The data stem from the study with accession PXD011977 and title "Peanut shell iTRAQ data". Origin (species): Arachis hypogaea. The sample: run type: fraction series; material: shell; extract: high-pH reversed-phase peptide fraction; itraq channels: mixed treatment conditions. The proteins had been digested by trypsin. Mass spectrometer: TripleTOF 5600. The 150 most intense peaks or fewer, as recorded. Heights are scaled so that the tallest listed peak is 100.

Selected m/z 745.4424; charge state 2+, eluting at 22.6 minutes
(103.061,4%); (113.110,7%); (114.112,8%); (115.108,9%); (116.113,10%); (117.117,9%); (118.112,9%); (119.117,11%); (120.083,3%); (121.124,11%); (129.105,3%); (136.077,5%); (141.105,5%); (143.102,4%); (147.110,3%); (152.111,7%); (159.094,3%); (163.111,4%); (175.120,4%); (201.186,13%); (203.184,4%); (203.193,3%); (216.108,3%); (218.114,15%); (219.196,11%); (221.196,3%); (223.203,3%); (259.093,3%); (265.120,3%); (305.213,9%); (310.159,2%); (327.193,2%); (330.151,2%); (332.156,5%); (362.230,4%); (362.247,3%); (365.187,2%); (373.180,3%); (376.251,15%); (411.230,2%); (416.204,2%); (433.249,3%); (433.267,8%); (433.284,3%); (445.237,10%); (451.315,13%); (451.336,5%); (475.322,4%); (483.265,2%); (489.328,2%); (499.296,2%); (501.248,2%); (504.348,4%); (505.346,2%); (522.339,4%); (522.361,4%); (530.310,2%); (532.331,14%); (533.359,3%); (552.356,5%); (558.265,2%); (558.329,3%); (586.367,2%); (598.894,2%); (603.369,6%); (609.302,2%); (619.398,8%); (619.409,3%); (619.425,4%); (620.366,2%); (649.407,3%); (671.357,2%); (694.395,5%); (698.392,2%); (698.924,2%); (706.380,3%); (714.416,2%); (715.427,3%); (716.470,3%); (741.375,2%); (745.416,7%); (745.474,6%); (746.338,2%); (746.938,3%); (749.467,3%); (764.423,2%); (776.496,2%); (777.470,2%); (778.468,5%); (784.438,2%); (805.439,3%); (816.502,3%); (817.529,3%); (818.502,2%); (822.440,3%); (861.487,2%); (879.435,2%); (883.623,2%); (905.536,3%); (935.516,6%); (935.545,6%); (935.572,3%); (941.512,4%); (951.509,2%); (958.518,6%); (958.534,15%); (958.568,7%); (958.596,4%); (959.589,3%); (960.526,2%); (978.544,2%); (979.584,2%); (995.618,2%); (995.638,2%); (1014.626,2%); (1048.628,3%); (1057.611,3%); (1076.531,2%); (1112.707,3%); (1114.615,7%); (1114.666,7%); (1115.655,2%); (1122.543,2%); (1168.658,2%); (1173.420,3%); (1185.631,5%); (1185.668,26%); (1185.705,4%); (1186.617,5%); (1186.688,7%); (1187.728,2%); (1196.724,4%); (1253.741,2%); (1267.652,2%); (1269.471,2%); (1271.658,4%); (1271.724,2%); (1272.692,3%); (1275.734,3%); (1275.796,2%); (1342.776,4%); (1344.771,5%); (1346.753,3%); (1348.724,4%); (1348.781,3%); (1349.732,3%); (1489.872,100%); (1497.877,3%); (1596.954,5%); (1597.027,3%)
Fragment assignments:
- tag reporter, 113.110
- tag reporter, 114.112
- tag reporter, 115.108
- tag reporter, 116.113
- tag reporter, 117.117
- tag reporter, 118.112
- tag reporter, 119.117
- y1, 175.120
- tag ion, 305.213
- b1, 376.251
- b2, 433.267
- a3, 504.348
- b3, 532.331
- y5, 586.367
- y6, 714.416
- y7, 861.487
- y8-NH3, 941.512
- y8, 958.534
- y9, 1057.611
- y10, 1114.615
- b9-NH3, 1185.668
- prec, 1489.872
Top candidate: [+304.2054]-AGVPFQQGLIR 95%
Error: -1.1 ppm
Explained intensity: 37%
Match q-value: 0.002
Residues the ladder does not order: Q7-I10